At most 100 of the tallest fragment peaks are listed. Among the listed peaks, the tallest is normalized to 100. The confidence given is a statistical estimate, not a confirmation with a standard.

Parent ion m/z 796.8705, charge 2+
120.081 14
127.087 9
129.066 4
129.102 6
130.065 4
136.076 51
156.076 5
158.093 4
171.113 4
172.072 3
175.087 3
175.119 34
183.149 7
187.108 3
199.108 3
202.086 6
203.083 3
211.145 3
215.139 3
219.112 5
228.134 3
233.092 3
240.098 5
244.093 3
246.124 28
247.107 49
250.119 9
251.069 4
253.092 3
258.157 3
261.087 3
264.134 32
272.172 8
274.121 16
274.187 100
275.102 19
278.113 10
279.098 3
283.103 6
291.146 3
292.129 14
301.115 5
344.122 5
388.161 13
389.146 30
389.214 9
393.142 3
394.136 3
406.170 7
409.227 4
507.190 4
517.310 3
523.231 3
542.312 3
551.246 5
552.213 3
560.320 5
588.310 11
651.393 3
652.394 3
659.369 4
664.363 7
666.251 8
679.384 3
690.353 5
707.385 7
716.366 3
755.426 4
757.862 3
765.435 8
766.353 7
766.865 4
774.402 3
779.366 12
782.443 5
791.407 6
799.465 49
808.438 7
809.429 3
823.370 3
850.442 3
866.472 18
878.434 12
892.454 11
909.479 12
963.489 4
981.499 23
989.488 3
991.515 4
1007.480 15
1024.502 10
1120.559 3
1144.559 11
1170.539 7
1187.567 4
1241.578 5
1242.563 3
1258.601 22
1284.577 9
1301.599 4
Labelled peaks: 120.08 -> Imm-F | 136.08 -> Imm-Y | 158.09 -> y1-NH3 | 175.12 -> y1 | 250.12 -> internal-YN-CO | 264.13 -> a2 | 274.12 -> b2-H2O | 274.19 -> y2 | 275.10 -> b2-NH3 | 278.11 -> internal-YN | 279.10 -> internal-YD | 292.13 -> b2 | 388.16 -> b3-H2O | 389.15 -> b3-NH3 | 389.21 -> y3 | 393.14 -> internal-NYD | 406.17 -> b3 | 542.31 -> y4-H2O | 552.21 -> b4-NH3 | 560.32 -> y4 | 666.25 -> b5-H2O | 690.35 -> y5-NH3 | 707.39 -> y5 | 791.41 -> y6-NH3 | 808.44 -> y6 | 892.45 -> y7-NH3 | 909.48 -> y7 | 1007.48 -> y8-NH3 | 1024.50 -> y8 | 1170.54 -> y9-NH3 | 1187.57 -> y9 | 1284.58 -> y10-NH3 | 1301.60 -> y10
Top hit: QYNYDTTFK[+43.0058]DVR (90%)
Calculated monoisotopic mass: 1591.7267 Da; Share of listed intensity explained: 51%; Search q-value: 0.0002; Precursor neutral mass: 1591.726 Da; Stretches of unproven order: Q1-Y2

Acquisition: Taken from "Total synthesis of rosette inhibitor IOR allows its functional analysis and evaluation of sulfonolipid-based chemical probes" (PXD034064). Protease used: trypsin.